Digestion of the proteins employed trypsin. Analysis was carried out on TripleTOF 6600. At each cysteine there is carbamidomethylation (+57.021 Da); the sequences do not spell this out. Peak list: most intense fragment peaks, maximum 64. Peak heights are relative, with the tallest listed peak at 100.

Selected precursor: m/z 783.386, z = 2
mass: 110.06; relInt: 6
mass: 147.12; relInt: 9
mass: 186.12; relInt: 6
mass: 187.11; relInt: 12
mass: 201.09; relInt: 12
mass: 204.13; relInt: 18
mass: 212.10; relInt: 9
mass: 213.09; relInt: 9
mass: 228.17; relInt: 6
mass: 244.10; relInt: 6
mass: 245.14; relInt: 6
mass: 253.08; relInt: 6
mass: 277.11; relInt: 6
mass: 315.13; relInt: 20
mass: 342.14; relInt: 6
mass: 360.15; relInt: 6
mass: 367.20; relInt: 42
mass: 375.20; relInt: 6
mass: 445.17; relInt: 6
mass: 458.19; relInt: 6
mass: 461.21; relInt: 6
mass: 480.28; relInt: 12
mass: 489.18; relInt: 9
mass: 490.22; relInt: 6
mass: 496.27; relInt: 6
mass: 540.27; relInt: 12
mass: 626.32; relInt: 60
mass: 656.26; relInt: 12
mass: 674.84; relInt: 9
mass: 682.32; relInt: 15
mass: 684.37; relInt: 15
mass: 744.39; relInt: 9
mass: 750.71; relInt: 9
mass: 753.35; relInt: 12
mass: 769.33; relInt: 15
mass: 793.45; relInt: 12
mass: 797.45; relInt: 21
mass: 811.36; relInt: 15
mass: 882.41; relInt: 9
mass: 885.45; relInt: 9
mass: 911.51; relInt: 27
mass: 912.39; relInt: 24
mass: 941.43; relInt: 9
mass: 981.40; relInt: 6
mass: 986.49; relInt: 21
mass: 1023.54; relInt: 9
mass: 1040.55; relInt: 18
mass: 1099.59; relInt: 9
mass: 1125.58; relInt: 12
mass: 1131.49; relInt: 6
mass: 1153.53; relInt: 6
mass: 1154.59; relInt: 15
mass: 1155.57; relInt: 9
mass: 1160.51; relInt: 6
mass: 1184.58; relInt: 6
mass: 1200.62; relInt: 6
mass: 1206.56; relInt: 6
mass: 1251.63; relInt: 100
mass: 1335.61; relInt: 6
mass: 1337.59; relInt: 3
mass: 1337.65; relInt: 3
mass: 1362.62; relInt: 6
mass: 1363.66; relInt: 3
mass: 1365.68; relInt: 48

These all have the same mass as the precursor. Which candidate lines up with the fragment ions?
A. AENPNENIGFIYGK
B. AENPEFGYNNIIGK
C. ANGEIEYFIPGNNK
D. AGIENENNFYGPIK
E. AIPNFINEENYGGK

A, sequence AENPNENIGFIYGK. Matched ions (b and y): 14 for A, 8 for B, 1 for C, 0 for D and 2 for E.

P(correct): 99%
Peak annotations:
186.12 y2-H2O
187.11 y2-NH3
201.09 b2
204.13 y2
212.10 internal-NP
315.13 b3
367.20 y3
480.28 y4
626.32 y11²⁺
674.84 y12-NH3²⁺
684.37 y6
797.45 y7
911.51 y8
1040.55 y9
1154.59 y10
1251.63 y11
1362.62 b12
1365.68 y12